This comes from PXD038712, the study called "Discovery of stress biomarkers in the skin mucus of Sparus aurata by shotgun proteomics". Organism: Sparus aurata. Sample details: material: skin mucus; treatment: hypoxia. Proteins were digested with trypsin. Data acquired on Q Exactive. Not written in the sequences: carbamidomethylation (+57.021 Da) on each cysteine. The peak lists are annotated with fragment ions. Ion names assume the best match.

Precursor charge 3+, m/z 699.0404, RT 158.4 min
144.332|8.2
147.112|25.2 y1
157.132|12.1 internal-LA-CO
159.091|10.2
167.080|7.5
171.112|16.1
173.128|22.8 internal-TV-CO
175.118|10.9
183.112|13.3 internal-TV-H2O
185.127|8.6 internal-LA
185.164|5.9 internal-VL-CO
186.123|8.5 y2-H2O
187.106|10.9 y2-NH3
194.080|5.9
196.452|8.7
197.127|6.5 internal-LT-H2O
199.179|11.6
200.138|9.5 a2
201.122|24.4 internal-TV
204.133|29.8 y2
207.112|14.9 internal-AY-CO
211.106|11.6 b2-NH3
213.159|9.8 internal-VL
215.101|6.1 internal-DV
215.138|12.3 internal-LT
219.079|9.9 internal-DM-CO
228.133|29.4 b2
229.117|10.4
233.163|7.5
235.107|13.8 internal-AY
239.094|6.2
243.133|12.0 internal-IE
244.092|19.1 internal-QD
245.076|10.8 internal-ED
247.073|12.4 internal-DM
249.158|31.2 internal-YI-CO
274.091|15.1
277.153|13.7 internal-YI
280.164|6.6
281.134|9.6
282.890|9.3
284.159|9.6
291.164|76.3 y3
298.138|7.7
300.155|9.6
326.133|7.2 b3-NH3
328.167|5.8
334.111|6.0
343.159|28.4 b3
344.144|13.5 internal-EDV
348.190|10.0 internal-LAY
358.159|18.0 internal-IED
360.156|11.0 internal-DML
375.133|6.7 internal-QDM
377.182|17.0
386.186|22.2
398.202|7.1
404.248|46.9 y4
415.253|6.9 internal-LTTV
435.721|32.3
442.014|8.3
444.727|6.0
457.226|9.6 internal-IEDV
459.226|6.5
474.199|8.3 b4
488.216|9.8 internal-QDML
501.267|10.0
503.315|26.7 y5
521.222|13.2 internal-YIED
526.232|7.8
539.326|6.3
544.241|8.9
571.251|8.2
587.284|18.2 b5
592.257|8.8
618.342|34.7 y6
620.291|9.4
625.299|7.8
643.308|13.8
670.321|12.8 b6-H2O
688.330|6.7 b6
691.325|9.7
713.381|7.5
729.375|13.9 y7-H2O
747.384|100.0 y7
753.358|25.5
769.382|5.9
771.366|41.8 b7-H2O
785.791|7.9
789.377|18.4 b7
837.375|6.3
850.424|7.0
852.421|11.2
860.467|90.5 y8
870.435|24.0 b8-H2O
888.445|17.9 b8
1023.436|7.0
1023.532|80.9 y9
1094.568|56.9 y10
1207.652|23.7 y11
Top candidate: VQDMLTTVLAYIEDVLSGK (near certain)
PTMs: none; Formula: C93H155N21O31S; Calculated monoisotopic mass: 2094.0919 Da; Explained intensity: 73%; Backbone bonds with an ion: 17 of 18; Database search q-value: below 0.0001; Observed mass: 2094.099 Da